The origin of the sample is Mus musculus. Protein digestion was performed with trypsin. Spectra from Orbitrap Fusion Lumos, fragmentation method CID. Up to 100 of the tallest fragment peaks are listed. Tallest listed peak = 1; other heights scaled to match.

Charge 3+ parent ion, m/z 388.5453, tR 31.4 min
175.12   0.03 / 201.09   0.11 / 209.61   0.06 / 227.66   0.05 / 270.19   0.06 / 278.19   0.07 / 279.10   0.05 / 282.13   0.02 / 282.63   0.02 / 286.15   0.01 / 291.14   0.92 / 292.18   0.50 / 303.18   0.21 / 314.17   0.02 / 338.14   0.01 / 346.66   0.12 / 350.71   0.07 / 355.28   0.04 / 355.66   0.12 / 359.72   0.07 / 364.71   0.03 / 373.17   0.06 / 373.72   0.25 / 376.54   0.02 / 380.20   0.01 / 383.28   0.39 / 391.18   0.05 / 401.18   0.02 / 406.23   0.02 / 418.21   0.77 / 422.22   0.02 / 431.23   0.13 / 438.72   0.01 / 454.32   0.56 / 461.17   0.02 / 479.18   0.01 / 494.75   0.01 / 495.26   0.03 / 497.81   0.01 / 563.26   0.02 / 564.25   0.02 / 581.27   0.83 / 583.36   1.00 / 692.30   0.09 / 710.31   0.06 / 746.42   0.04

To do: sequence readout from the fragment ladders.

In neutral form, the 3+ precursor at m/z 388.5453 has a mass of 1162.614 Da.

The y ladder begins at 19.018 (water plus a proton) and is read from the C-terminus:
y1 175.12: +156.10 = R
y2 303.18: +128.06 = Q
y3 418.21: +115.03 = D
y4 581.27: +163.06 = Y
y5 710.31: +129.04 = E
Intact peptide (MH+) less the final y ion: 453.31 = residues left unassigned

b ions in order from the N-terminus, measured from a proton (1.007):
b2 270.19: +269.18 = a gap (could be L/I + R, in either order)
b3 383.28: +113.09 = L/I
b4 454.32: +71.04 = A
b5 583.36: +129.04 = E
b6 746.42: +163.06 = Y
Subtract the last b ion from the whole peptide (MH+, less water): 399.19 = residues left unassigned

That gives <gap 269.18>LAEYDQR; these steps do not settle the rest. Read L as L or I.

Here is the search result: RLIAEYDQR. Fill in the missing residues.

RL accounts for the 269.18 gap (calc. 269.185).
Peptide mass: 1162.609 Da (calculated).

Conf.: secure
Ions assigned:
ion	m/z
y(1)	175.12
internal AE	201.09
y(3)^2	209.61
b(4)^2	227.66
b(2)	270.19
internal YD	279.10
y(4)-18^2	282.13
y(4)-17^2	282.63
y(2)-17	286.15
y(4)^2	291.14
b(5)^2	292.18
y(2)	303.18
internal IAE	314.17
y(5)-18^2	346.66
a(3)	355.28
y(5)^2	355.66
b(6)-18^2	364.71
b(6)^2	373.72
b(3)	383.28
y(6)^2	391.18
y(3)-17	401.18
y(3)	418.21
b(7)-18^2	422.22
b(7)^2	431.23
y(7)-18^2	438.72
b(4)	454.32
internal AEYD	479.18
b(8)^2	495.26
y(4)-18	563.26
y(4)-17	564.25
y(4)	581.27
b(5)	583.36
y(5)-18	692.30
y(5)	710.31
b(6)	746.42